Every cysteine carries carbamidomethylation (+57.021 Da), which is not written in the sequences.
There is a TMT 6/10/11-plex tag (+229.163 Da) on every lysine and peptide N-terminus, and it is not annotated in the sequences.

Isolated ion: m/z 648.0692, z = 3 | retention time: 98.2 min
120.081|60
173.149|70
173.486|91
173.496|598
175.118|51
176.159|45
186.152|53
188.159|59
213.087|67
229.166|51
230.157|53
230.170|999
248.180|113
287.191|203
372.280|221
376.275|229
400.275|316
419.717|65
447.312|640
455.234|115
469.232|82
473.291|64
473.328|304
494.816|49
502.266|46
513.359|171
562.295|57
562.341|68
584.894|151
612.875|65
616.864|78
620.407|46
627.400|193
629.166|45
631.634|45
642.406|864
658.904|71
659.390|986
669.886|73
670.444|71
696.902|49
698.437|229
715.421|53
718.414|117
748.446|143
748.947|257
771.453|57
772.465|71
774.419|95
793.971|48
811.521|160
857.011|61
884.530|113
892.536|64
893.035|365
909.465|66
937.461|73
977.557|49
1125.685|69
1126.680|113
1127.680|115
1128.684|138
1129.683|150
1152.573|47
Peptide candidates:
* GIINAIKDPDAK	0.99
Modifications: only the fixed ones | Calculated mass: 1941.1867 Da | Cleavages seen: 11 of 11 | Neutral mass: 1941.186 Da
Marked peaks: y1+ at 376.275; y2+ at 447.312; y3+ at 562.341; y4+ at 659.390; y5+ at 774.419; y9++ at 715.421; b1+ at 287.191; b2+ at 400.275; b3+ at 513.359; b4+ at 627.400; b5+ at 698.437; b6+ at 811.521; b7++ at 584.894; b8++ at 642.406; b10++ at 748.446; a2+ at 372.280; a5+ at 670.444; DP internal at 213.087; KD internal at 473.291; whole tag at 230.170; b10++ iso1 at 748.947

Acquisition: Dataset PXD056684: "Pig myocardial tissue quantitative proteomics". The sample under study is from Sus scrofa domesticus. Experimental condition: strain: Large White; material: myocardial tissue. Protein cleavage by trypsin. The peptide ions were fragmented by HCD; the mass spectrometer was Orbitrap Fusion.